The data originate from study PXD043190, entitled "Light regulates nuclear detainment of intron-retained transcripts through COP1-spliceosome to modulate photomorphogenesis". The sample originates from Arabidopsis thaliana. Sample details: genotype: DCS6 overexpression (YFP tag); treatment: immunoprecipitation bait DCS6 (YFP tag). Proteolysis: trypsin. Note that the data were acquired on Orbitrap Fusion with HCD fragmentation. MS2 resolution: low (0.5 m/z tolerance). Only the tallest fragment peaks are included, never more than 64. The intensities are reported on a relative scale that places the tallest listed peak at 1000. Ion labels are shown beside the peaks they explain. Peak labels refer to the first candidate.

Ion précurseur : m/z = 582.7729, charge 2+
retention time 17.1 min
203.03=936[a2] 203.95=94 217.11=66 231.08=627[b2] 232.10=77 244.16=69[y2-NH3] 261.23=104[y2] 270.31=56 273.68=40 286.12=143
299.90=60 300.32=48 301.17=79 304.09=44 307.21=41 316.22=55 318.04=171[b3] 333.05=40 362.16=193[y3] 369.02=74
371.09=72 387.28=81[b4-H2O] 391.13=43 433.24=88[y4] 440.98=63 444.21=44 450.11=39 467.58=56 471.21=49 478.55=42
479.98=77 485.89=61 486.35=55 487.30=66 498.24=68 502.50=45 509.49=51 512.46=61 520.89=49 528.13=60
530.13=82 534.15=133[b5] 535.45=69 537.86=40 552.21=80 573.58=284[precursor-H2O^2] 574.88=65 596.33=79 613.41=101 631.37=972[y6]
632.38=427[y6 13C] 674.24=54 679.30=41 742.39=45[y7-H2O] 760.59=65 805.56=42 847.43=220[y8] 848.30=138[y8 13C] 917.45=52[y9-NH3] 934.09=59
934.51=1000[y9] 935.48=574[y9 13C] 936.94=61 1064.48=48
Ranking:
1. TESSEPTATNK (99%)
Theoretical neutral mass: 1163.5306 Da
Mass error: +0.5 ppm
Matched intensity: 69%
Backbone bonds with an ion: 6 of 10
Neutral mass: 1163.531 Da
Residues the ladder does not order: T1-E2, S4-E5, P6-T7, N10-K11